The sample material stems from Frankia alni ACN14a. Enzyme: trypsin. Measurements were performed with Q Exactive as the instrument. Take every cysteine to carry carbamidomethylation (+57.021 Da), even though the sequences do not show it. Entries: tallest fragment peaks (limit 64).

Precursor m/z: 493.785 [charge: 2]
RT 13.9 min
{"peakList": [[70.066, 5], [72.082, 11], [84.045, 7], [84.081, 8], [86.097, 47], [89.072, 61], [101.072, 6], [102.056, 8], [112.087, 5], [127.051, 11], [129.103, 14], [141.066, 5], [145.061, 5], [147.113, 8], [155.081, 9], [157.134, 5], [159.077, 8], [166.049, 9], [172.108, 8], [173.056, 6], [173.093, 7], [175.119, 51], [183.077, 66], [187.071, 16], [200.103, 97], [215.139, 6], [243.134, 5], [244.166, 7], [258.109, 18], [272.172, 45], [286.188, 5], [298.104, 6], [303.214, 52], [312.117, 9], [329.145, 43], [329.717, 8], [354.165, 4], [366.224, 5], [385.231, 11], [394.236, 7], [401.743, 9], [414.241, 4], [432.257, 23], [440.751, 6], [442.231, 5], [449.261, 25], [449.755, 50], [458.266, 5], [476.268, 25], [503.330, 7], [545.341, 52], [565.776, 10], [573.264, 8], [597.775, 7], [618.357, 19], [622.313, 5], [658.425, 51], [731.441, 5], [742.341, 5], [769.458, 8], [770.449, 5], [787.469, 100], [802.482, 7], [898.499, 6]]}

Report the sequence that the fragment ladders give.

The precursor ion at m/z 493.785 carries charge 2+, so its neutral mass is 985.555 Da.

Starting from water plus a proton (19.018), the y series reads from the C-terminus:
y1 175.119: +156.101 = R
y2 303.214: +128.095 = K
y3 432.257: +129.043 = E
y4 545.341: +113.084 = L/I
y5 658.425: +113.084 = L/I
y6 787.469: +129.044 = E
The whole peptide (MH+) lies 199.09 above the last y ion, matching a gap that fits A + Q (order open)

b series, reading in from the N-terminus, initial value a proton (1.007):
b2 200.103: +199.096 = a gap that fits A + Q (order open)
b3 329.145: +129.042 = E
b4 442.231: +113.086 = L/I

These steps get as far as <199.096>ELLEKR, leaving the gaps open. I and L are not distinguished.

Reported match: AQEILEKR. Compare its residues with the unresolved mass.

199.096: AQ, 199.096 by calculation
Whole peptide: calculated 985.556 Da, measured 985.555.

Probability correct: 99%
Peak labels:
84.05,immonium E-H2O
84.08,immonium K-NH3
86.10,immonium L/I
101.07,immonium Q
102.06,immonium E
112.09,immonium R-NH3
172.11,a2
175.12,y1
183.08,b2-NH3
200.10,b2
215.14,internal EI-CO
243.13,internal EI
286.19,y2-NH3
303.21,y2
312.12,b3-NH3
329.15,b3
329.72,y5^2
385.23,y6-H2O^2
394.24,y6^2
432.26,y3
442.23,b4
449.26,y7-H2O^2
449.76,y7-NH3^2
458.27,y7^2
545.34,y4
658.43,y5
769.46,y6-H2O
787.47,y6
898.50,y7-NH3
Looks chimeric with: GEALDTVKR, 2+, precursor 494.78. Ions: b2 187.07, b3 258.11, y4 503.33, y5 618.36, y6 731.44, y7 802.48